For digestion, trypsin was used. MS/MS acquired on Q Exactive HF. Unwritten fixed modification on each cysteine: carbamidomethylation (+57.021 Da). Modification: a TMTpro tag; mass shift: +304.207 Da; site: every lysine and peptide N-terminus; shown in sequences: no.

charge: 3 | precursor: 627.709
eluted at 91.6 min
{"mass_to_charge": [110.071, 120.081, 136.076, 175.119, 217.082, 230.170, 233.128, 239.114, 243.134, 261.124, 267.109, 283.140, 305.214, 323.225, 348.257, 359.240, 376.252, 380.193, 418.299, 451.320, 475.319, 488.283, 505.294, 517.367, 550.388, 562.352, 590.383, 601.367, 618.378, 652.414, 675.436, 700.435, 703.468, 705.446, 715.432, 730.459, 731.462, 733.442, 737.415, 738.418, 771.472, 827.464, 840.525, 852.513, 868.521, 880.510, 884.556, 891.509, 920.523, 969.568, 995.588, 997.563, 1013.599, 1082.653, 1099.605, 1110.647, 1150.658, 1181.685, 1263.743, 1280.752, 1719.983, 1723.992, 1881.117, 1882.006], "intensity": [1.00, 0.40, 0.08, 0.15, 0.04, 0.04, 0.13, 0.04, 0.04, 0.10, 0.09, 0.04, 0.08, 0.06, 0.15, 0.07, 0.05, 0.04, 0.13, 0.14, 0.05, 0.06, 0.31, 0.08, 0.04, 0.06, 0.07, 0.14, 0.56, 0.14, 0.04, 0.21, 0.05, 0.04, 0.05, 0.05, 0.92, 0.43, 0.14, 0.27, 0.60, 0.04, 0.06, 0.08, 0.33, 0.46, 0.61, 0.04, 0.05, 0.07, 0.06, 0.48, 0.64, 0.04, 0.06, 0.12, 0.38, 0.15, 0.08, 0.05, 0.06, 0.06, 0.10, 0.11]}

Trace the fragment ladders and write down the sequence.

From precursor m/z 627.709 and charge 3+, the neutral mass comes to 1880.105 Da.

y ions: C-terminus first, starting mass water plus a proton (19.018):
y1 175.119: +156.101 = R
y3 359.240: +184.121 = perhaps A + L/I (order unknown)
y4 488.283: +129.043 = E
y5 601.367: +113.084 = L/I
y6 700.435: +99.068 = V
y7 771.472: +71.037 = A
y8 884.556: +113.084 = L/I
y9 1013.599: +129.043 = E
y10 1150.658: +137.059 = H
y11 1263.743: +113.085 = L/I
How far from the last y ion to MH+? 617.37 = residues not identified by this step

b series, read from the N-terminus, beginning at a proton (1.007):
b1 376.252: +375.245 = A with the terminal +304.21
b2 505.294: +129.042 = E
b3 618.378: +113.084 = L/I
b4 731.462: +113.084 = L/I
b5 868.521: +137.059 = H
b6 997.563: +129.042 = E
b7 1110.647: +113.084 = L/I
b8 1181.685: +71.038 = A
b9 1280.752: +99.067 = V

These steps get as far as AELLHELAVLE[gap 184.121]R, leaving the gaps open. Leu and Ile weigh the same, so both are written L.

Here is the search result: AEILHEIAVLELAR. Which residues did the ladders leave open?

The gap of 184.121 is LA, calculated 184.121.
The peptide's calculated mass is 1880.106 Da.

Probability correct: 99%
Fragment matches: 175.12 [y_1]; 359.24 [y_3]; 488.28 [y_4]; 601.37 [y_5]; 700.44 [y_6]; 771.47 [y_7]; 884.56 [y_8]; 1013.60 [y_9]; 1150.66 [y_10]; 1263.74 [y_11]; 376.25 [b_1]; 505.29 [b_2]; 618.38 [b_3]; 731.46 [b_4]; 868.52 [b_5]; 997.56 [b_6]; 1110.65 [b_7]; 1181.69 [b_8]; 1280.75 [b_9]; 995.59 [y_9-H2O]; 348.26 [a_1]; 590.38 [a_3]; 703.47 [a_4]; 840.53 [a_5]; 969.57 [a_6]; 1082.65 [a_7]; 1881.12 [precursor]; 239.11 [int HE-CO]; 243.13 [int EI]; 267.11 [int HE]; 380.19 [int LHE]; 110.07 [imm(H)]; 305.21 [intact tag]